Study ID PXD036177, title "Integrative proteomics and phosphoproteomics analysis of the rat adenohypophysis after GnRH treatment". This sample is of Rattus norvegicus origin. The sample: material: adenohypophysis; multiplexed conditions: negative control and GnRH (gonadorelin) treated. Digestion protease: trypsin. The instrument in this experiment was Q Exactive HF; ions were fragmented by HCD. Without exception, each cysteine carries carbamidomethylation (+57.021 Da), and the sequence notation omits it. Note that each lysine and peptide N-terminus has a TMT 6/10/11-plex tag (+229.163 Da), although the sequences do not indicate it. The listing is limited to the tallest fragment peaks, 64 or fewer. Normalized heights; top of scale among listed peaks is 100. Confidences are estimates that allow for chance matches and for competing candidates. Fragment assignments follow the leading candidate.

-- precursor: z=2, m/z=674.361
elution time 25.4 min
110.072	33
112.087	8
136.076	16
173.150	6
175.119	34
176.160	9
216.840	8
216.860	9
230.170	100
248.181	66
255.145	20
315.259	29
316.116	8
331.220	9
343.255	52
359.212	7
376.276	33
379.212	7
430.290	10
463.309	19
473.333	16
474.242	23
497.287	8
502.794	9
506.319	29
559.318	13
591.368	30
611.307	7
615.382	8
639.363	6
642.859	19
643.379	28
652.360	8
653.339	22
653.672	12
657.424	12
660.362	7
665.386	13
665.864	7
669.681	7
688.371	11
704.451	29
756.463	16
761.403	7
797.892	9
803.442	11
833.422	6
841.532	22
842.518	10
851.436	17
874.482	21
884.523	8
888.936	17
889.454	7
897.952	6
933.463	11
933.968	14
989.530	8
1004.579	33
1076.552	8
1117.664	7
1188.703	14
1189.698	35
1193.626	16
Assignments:
mz,ion
175.119,y_1 +R
497.287,y_4 +PQP
761.403,y_6 +TY
874.482,y_7 +I
359.212,b_1 +E
474.242,b_2 +D
688.371,b_4 +IT
851.436,b_5 +Y
1076.552,b_7 +PQ
255.145,y_2-NH3
833.422,b_5-H2O
331.220,a_1
112.087,imm. R-NH3
136.076,imm. Y
230.170,intact tag
Peptide candidates: {"EDITYPQPR": "99%"}
Modified residues: only the fixed ones; Bonds covered: 7 of 8; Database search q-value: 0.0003; From protein: Alpha-ketoglutarate-dependent dioxygenase alkB homolog 3 (Alkbh3, Q5XIC8); Observed mass: 1346.707 Da
Probable second peptide in the scan: IYHLQSK (2+), giving y_1 376.276, y_2 463.309, b_2 506.319, y_3 591.368, b_3 643.379, y_4 704.451, b_4 756.463, b_5 884.523, y_6 1004.579